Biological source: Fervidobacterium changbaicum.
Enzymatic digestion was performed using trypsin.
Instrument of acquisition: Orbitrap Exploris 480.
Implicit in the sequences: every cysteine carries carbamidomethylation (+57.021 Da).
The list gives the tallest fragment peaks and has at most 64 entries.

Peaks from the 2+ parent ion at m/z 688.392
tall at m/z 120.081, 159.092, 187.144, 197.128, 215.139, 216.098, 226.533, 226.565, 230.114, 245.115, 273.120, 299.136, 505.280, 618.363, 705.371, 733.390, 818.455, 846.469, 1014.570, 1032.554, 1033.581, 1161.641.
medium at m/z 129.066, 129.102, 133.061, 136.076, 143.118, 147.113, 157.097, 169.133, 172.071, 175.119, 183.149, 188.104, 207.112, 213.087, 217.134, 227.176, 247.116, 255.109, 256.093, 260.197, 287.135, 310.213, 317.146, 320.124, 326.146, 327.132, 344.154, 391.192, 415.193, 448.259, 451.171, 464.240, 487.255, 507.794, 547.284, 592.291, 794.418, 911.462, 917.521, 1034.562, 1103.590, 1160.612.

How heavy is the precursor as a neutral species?
(m/z − 1.00728) × 2 = 1374.769 Da.

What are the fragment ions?
175.12 y1; 592.29 y5; 705.37 y6; 818.46 y7; 917.52 y8; 1014.57 y9; 507.79 y9(2+); 1161.64 y10; 215.14 b2; 197.13 b2-H2O; 187.14 a2; 287.14 int(QAS); 310.21 int(PVL); 120.08 Imm-F

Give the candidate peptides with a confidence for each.
1. TIFPVLIQASMR (confidence 0.99)

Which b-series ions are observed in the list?
b2.

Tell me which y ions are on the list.
y1, y5, y6, y7, y8, y9 and y10.